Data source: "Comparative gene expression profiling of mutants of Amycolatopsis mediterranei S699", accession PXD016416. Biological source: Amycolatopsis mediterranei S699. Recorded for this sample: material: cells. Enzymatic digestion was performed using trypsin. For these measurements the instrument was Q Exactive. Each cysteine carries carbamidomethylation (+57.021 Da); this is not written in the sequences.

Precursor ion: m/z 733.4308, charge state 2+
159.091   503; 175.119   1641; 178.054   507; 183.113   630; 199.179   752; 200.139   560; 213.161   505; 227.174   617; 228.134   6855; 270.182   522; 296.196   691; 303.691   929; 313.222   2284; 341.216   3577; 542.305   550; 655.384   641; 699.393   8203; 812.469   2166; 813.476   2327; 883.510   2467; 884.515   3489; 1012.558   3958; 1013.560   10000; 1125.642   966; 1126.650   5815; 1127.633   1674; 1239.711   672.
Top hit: AGVLIEALPWLQR
Probability correct: 0.99
Modifications: none | Monoisotopic mass: 1464.8453 Da | Mass error: +1.2 ppm | Explained intensity: 56% | Bonds covered: 7 of 12 | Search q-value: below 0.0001 | Observed mass: 1464.847 Da | Residues whose order the peaks leave open: A1-V3, P9-Q12
Ions assigned:
159.091	immonium W
175.119	y1
199.179	internal-LI-28
200.139	a3
213.161	internal-VL
227.174	internal-LI
228.134	b3
270.182	internal-GVL
313.222	a4
341.216	b4
699.393	y5
812.469	y6
883.510	y7
1012.558	y8
1125.642	y9